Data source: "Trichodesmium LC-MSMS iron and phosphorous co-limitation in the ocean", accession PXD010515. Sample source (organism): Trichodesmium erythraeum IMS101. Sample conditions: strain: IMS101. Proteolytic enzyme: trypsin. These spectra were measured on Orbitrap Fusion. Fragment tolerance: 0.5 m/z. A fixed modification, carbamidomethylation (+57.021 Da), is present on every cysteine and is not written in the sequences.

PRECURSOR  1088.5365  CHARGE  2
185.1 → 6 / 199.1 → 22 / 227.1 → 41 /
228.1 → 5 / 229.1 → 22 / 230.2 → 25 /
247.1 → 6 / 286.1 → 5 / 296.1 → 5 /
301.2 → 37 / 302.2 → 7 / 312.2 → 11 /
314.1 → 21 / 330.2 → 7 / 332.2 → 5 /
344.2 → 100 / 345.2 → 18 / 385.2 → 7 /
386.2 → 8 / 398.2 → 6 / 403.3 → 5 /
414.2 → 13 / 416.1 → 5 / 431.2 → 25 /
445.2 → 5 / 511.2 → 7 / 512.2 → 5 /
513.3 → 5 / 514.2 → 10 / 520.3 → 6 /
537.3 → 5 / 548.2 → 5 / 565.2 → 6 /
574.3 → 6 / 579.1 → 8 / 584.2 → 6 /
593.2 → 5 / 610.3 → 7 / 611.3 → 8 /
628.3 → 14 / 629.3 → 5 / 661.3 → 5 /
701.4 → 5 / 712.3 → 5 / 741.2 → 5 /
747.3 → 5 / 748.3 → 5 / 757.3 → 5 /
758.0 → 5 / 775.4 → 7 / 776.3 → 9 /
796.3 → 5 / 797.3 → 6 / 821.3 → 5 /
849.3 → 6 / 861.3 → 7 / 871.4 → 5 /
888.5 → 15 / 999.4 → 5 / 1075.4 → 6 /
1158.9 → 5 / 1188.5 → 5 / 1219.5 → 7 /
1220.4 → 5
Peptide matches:
- TQALPITSNDFIESDISPEV - probable, 90%
Calculated monoisotopic mass: 2175.0583 Da | Cleavages seen: 8 of 19 | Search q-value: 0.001 | Residues whose order the peaks leave open: T1-Q2, I6-F11, I12-I16, E19-V20
Identified fragments: y2 at 247.1, y3 at 344.2, y4 at 431.2, b2 at 230.2, b3 at 301.2, b4 at 414.2, b5 at 511.2, b11 at 1188.5, y2-H2O at 229.1, a4 at 386.2